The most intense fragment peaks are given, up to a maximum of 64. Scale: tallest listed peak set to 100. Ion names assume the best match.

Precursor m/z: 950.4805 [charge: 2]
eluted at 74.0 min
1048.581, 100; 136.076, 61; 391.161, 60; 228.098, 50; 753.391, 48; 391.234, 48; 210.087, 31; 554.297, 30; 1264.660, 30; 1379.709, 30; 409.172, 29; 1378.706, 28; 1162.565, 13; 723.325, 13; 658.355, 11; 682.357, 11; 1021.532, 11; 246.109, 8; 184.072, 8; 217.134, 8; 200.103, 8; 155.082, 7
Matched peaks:
y_3 +PFK	391.234
y_4 +Y	554.297
y_5 +Q	682.357
y_6 +A	753.391
y_9 +PVV	1048.581
y_11 +SE	1264.660
y_12 +N	1378.706
b_2 +(cam)-ST	246.109
b_3 +Y	409.172
b_6 +LNS	723.325
b_2-H2O	228.098
b_3-H2O	391.161
internal AQ	200.103
internal PVVAQY	658.355
Y immonium	136.076
y_12 13C	1379.709
Call: (cam)-STYLNSEPVVAQYPFK
Estimated confidence: 75%
Next best: nothing close
Neutral mass: 1898.946 Da

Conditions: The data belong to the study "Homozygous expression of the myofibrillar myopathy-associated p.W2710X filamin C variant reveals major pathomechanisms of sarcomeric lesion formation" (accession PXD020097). Species of origin: Mus musculus. Laser microdissection of type I and II soleus fiber sarcoplasm; formic acid lysis, reduction/alkylation, tryptic digestion; ~200 ng peptides on UltiMate 3000 nano LC coupled to Q Exactive, label-free DDA; Mascot search, spectral counting. Sample details: material: soleus muscle fiber sarcoplasm, laser-microdissected; extract: tryptic digest. Proteolysis: trypsin. The mass spectrometer used for acquisition was Q Exactive.